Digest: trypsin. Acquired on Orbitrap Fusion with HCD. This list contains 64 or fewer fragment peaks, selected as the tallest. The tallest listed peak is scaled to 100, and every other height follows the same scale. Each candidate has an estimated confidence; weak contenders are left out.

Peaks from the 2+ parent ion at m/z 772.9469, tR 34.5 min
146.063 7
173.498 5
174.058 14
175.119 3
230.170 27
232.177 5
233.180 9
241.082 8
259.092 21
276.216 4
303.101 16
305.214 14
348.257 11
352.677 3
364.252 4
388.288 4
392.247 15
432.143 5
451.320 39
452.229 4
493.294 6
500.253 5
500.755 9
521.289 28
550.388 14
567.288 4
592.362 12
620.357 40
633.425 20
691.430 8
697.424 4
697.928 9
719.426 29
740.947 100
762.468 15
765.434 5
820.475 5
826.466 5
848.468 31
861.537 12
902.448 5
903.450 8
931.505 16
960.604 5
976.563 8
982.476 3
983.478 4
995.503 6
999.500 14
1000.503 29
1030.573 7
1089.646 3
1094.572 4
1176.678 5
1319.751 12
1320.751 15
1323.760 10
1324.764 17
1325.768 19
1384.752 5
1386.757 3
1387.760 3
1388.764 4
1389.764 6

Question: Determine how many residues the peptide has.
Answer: Number of residues: 8.

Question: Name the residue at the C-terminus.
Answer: Residue: lysine (K).

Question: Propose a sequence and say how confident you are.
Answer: (tmtpro)-SEVVEM(ox)VK(tmtpro)
Assignment confidence: 99%
Lower-ranked matches: nothing close

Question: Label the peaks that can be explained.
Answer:
  451.320 y1
  550.388 y2
  697.424 y3
  826.466 y4
  392.247 b1
  521.289 b2
  620.357 b3
  719.426 b4
  848.468 b5
  995.503 b6
  1094.572 b7
  633.425 y3-CH4SO
  762.468 y4-CH4SO
  861.537 y5-CH4SO
  960.604 y6-CH4SO
  1089.646 y7-CH4SO
  931.505 b6-CH4SO
  1030.573 b7-CH4SO
  364.252 a1
  493.294 a2
  592.362 a3
  691.430 a4
  820.475 a5
  740.947 p-CH4SO++
  305.214 whole tag

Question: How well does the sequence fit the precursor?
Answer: Calc. m/z 772.9461, error +1.0 ppm.

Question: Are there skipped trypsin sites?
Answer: Missed sites: 0.

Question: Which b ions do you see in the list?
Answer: b1, b2, b3, b4, b5, b6 and b7.

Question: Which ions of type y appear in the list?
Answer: y1, y2, y3 and y4.